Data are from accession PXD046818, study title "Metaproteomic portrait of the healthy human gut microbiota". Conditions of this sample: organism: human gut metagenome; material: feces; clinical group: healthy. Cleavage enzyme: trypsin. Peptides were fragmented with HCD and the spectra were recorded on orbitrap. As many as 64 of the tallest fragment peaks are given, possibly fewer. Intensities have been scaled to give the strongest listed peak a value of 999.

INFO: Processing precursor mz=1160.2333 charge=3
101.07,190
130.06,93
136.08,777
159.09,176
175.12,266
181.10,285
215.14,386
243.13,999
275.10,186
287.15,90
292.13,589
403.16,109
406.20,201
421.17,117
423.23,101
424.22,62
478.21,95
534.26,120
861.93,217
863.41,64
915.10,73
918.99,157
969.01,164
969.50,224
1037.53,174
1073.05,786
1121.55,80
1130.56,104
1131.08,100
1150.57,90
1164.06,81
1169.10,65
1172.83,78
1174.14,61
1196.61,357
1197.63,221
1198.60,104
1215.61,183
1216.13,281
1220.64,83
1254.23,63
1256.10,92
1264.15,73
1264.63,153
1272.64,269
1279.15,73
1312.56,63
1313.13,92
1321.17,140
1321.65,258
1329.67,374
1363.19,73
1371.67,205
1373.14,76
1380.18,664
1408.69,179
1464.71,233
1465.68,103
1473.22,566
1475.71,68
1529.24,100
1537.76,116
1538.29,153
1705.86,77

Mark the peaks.
175.12: y1 +R | 1196.61: y11 | 1408.69: y13 +PD | 861.93: y16(2+) +GTR | 969.01: y18(2+) +TI | 1037.53: y19(2+) +H | 1073.05: y20(2+) +A | 1130.56: y21(2+) +D | 1215.61: y23(2+) +IG | 1272.64: y24(2+) +N | 1329.67: y25(2+) +N | 1380.18: y26(2+) +T | 1473.22: y27(2+) +W | 243.13: b2 +LE | 406.20: b3 +Y | 534.26: b4 +Q | 1705.86: y16-17 | 1121.55: y21-18(2+) | 1150.57: y22-17(2+) | 1371.67: y26-17(2+) | 1464.71: y27-17(2+) | 215.14: a2 | 292.13: internal YQ | 403.16: internal EYQ-18 | 421.17: internal EYQ | 478.21: internal YQW | 101.07: Imm-Q | 136.08: Imm-Y | 159.09: Imm-W

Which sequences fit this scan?
LEYQWTNNIGDAHTIGTRPDNGMLSLGVSYR, 0.99